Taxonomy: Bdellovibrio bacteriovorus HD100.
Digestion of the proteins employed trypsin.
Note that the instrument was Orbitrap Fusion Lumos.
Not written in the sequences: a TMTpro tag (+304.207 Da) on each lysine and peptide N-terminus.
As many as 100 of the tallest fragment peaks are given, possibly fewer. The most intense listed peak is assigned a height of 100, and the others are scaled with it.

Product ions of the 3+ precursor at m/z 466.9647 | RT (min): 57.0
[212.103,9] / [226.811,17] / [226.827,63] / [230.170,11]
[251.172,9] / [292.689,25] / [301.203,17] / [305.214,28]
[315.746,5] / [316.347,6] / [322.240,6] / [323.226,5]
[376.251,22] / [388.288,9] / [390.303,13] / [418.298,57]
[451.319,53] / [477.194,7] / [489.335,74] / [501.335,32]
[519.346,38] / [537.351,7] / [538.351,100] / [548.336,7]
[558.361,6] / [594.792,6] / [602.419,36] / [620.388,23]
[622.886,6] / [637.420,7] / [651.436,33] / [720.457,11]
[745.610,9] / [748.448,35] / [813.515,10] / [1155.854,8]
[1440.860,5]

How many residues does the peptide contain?
Its length is 7 residues.

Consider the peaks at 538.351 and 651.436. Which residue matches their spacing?
For a gap of 113.085, the match is leucine or isoleucine (L/I), with residue mass 113.084.

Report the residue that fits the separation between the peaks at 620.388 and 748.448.
The separation is 128.060, consistent with glutamine (Q) at residue mass 128.059.

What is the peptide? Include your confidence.
ITTQLSK (very strong, 98%)

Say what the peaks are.
intact tag 305.214
a1 390.303
b1 418.298
y1 451.319
b2-H2O 501.335
b2 519.346
y2 538.351
b3 620.388
y3 651.436
a4 720.457
b4 748.448